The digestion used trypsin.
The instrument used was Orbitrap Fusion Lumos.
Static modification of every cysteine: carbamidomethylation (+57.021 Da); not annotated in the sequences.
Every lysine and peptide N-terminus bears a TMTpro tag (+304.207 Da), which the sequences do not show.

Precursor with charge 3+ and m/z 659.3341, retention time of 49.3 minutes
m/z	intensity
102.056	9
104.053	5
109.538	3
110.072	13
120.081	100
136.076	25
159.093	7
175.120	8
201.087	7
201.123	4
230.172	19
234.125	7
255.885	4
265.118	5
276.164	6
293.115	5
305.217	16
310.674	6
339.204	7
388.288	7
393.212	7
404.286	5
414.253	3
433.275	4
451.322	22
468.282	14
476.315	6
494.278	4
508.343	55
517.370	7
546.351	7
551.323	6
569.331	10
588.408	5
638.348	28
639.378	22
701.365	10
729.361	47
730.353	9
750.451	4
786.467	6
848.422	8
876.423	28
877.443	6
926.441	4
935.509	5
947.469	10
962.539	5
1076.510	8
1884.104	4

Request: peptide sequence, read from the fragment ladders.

Given a precursor m/z of 659.3341 and a charge of 3+, the neutral mass equals 1974.980 Da.

Take water plus a proton (19.018) as the start and read the y series from the C-terminus:
y1 451.322: +432.304 = K(+304.21)
y2 508.343: +57.021 = G
y3 639.378: +131.035 = M
Gap from the last y ion to MH+: 1336.61 = residues left unassigned

b ladder (N-terminus first), start = proton (1.007):
b1 468.282: +467.275 = Y with the terminal +304.21
b2 569.331: +101.049 = T
b3 729.361: +160.030 = C(+57.02)
b4 876.423: +147.062 = F
b5 947.469: +71.046 = A
b6 1076.510: +129.041 = E

Between the cleavages of b 1076.510 and y 639.378, by the precursor mass: 261.11 = a gap, perhaps F + N

From these steps alone: YTCFAE(261.11 Da)MGK.

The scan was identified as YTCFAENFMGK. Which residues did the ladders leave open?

NF weighs 261.111, for the gap of 261.11.
Its calculated mass is 1974.983 Da, and the precursor gives 1974.980.

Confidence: 0.90
Fragment matches: 102.056 = imm E, 104.053 = imm M, 120.081 = imm F, 136.076 = imm Y, 201.087 = int(AE), 305.217 = tag ion, 451.322 = y1, 468.282 = b1, 508.343 = y2, 551.323 = b2-H2O, 569.331 = b2, 639.378 = y3, 701.365 = a3, 729.361 = b3, 876.423 = b4, 947.469 = b5, 1076.510 = b6